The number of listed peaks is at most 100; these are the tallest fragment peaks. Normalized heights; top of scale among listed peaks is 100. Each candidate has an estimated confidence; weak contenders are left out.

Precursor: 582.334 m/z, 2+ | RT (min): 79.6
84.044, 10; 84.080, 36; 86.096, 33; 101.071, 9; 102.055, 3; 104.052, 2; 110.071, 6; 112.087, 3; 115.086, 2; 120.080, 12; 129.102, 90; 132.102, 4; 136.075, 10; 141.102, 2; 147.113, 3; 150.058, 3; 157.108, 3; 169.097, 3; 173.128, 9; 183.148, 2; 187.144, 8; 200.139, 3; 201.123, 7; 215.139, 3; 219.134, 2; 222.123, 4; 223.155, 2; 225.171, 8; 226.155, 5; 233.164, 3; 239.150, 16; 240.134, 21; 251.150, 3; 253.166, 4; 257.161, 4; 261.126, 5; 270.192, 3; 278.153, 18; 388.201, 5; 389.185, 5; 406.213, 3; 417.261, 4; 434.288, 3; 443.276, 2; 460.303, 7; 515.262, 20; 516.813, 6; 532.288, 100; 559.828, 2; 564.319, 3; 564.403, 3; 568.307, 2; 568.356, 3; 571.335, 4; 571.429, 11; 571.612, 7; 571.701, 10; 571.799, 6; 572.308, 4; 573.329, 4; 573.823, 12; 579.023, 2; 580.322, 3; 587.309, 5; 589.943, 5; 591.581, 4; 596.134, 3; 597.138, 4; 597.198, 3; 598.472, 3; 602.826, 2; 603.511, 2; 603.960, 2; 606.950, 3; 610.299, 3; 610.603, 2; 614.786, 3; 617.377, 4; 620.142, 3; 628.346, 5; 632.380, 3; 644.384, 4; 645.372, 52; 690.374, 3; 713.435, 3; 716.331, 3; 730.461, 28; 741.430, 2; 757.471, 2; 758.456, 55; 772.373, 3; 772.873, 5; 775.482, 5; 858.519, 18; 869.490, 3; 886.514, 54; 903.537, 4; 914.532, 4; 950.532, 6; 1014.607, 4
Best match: RLFDLIQKM, very high
Modifications: none
Chemical formula: C53H90N14O13S
Intensity explained: 57%
Backbone bonds with an ion: 7 of 8
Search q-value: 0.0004
Interpreted peaks: 150.058 = y1, 278.153 = y2, 406.213 = y3, 632.380 = y5, 270.192 = b2, 417.261 = b3, 532.288 = b4, 645.372 = b5, 758.456 = b6, 886.514 = b7, 1014.607 = b8, 261.126 = y2-NH3, 388.201 = y3-H2O, 389.185 = y3-NH3, 253.166 = b2-NH3, 515.262 = b4-NH3, 628.346 = b5-NH3, 741.430 = b6-NH3, 869.490 = b7-NH3, 617.377 = a5, 730.461 = a6, 858.519 = a7, 573.329 = precursor-H2O++, 573.823 = precursor-NH3++, 257.161 = int QK, 84.044 = immonium Q-NH3, 84.080 = immonium K-NH3, 86.096 = immonium L/I, 101.071 = immonium Q, 104.052 = immonium M, 112.087 = immonium R-NH3, 120.080 = immonium F

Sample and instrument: The sample analysed here came from Homo sapiens. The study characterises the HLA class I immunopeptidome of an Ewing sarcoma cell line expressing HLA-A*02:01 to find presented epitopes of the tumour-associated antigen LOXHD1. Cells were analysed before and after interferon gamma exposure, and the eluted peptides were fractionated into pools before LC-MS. Experimental condition: run type: fraction series; strain: SK-N-MC expressing HLA-A*02:01; material: cells; health: Ewing sarcoma; treatment: interferon gamma; dose: 100 IU/mL; time: 24 h; extract: HLA class I peptides (bb7.2 immunoprecipitation); fraction: 10. Undigested sample; no protease applied. The instrument in this experiment was Orbitrap Fusion; ions were fragmented by HCD.